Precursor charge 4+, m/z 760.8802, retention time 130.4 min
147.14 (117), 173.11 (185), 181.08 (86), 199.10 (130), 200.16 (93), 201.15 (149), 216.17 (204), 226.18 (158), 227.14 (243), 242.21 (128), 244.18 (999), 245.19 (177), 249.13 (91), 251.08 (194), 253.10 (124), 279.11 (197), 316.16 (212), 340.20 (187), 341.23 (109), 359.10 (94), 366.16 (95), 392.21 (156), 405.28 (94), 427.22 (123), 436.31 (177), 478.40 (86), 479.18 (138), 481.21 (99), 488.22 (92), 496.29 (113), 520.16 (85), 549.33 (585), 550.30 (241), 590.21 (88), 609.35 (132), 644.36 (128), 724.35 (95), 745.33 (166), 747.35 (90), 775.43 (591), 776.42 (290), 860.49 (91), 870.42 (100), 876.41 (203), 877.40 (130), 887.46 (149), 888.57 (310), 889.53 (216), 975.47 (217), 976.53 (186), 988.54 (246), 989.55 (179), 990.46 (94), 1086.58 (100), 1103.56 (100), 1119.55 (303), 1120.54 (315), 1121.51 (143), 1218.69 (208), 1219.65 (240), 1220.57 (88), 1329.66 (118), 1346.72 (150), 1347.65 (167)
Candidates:
1) SGYKIPELSQSLDYIQVMTYDLHDPK - 99%
PTMs: none
Monoisotopic mass: 3039.4899 Da
Explained intensity: 55%
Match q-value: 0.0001
Precursor neutral mass: 3039.492 Da
Interpreted peaks: 147.14 -> y1, 226.18 -> y2-H2O, 227.14 -> y2-NH3, 244.18 -> y2, 359.10 -> y3, 436.31 -> b4, 488.22 -> b9^2+, 496.29 -> y4, 549.33 -> b5, 550.30 -> b5 isotope, 609.35 -> y5, 724.35 -> y6, 775.43 -> b7, 776.42 -> b7 isotope, 860.49 -> a8 or y14-H2O^2+, 870.42 -> y7-NH3 or b8-H2O, 887.46 -> y7, 888.57 -> b8, 889.53 -> b8 isotope, 975.47 -> b9, 988.54 -> y8, 989.55 -> y8 isotope, 1086.58 -> b10-NH3, 1103.56 -> b10, 1119.55 -> y9, 1218.69 -> y10, 1329.66 -> y11-NH3, 1346.72 -> y11

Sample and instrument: organism=Mus musculus. The protease used was trypsin. Low-resolution MS/MS; allow 0.5 m/z on fragment masses.